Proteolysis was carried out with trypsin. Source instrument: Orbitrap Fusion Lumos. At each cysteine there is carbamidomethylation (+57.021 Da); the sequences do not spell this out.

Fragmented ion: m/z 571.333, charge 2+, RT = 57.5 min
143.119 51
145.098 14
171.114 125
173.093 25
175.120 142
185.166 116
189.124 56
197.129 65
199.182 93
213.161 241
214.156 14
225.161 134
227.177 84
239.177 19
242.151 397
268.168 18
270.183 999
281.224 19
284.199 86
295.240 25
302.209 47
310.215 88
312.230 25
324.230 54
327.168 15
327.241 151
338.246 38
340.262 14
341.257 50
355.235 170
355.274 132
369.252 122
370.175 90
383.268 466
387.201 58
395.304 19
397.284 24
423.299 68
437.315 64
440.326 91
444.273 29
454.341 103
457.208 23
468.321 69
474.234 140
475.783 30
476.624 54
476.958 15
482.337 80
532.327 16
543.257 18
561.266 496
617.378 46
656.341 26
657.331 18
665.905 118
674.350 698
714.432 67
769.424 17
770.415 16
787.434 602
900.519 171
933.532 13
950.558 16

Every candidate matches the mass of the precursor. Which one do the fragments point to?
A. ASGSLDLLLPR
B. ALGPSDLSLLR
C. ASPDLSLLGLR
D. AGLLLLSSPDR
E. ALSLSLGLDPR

Option D, AGLLLLSSPDR. Matched b and y ions by option: 1 for A, 3 for B, 1 for C, 10 for D and 2 for E.

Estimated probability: 0.99
Identified fragments: 175.120 y1; 387.201 y3; 474.234 y4; 561.266 y5; 674.350 y6; 787.434 y7; 900.519 y8; 242.151 b3; 355.235 b4; 468.321 b5; 370.175 y3-NH3; 457.208 y4-NH3; 543.257 y5-H2O; 656.341 y6-H2O; 769.424 y7-H2O; 770.415 y7-NH3; 214.156 a3; 327.241 a4; 440.326 a5; 143.119 int. GL-CO; 171.114 int. GL; 199.182 int. LL-CO; 227.177 int. LL; 284.199 int. GLL; 340.262 int. LLL; 397.284 int. GLLL